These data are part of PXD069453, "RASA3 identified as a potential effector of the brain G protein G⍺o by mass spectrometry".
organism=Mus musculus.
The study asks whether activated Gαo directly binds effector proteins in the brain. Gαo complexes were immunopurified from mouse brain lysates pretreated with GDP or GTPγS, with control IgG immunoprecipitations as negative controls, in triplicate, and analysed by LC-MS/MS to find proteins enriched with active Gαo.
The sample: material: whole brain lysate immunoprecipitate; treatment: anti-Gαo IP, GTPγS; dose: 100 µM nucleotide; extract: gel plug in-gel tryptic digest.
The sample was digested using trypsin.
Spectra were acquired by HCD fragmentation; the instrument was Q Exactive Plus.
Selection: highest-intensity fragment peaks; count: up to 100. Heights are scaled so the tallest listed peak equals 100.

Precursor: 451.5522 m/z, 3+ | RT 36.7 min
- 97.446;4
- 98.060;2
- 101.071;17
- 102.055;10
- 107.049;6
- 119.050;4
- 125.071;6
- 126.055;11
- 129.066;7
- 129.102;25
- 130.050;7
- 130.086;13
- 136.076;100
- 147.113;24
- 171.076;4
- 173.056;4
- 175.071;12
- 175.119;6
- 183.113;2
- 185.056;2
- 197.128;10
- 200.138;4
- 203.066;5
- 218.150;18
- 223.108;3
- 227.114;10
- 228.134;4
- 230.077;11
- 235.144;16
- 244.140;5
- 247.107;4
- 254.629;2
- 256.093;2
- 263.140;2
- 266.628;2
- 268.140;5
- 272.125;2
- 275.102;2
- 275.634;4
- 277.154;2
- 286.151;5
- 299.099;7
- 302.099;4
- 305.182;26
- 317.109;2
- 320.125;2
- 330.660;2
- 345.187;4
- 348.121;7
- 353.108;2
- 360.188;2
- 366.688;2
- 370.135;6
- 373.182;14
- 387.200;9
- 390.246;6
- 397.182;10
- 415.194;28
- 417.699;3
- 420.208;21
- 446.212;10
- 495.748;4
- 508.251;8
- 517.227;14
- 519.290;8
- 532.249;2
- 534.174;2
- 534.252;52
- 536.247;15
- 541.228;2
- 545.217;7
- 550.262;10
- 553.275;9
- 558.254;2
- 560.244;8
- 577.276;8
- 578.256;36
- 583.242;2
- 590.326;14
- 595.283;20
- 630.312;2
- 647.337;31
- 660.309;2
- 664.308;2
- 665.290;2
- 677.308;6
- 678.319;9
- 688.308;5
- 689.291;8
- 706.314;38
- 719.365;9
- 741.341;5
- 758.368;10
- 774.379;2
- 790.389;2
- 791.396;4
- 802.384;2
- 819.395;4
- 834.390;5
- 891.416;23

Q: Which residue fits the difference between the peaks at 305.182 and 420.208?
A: A difference of 115.026 is observed; it matches aspartate (D), residue mass 115.027.

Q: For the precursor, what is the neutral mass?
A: The value is 1351.635 Da, the product of (m/z − 1.00728) and 3.

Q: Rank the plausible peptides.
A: [Acetyl]-SREYQLNDSAK (90%)

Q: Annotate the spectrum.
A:
- 147.113: y1
- 218.150: y2
- 305.182: y3
- 420.208: y4
- 534.252: y5
- 647.337: y6
- 130.050: b1
- 286.151: b2
- 415.194: b3
- 578.256: b4
- 706.314: b5
- 819.395: b6
- 129.102: y1-H2O
- 130.086: y1-NH3
- 200.138: y2-H2O
- 517.227: y5-NH3
- 630.312: y6-NH3
- 758.368: y7-NH3
- 268.140: b2-H2O
- 397.182: b3-H2O
- 560.244: b4-H2O
- 688.308: b5-H2O
- 689.291: b5-NH3
- 102.055: a1
- 387.200: a3
- 550.262: a4
- 678.319: a5
- 175.071: internal DS-CO
- 185.056: internal DS-H2O
- 203.066: internal DS
- 228.134: internal LN
- 230.077: internal ND
- 299.099: internal NDS-H2O
- 317.109: internal NDS
- 577.276: internal REYQ
- 101.071: immonium Q
- 136.076: immonium Y

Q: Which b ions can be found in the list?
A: b1, b2, b3, b4, b5 and b6.

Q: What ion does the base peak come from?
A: m/z 136.076 is identified as immonium Y, representing the immonium ion of tyrosine.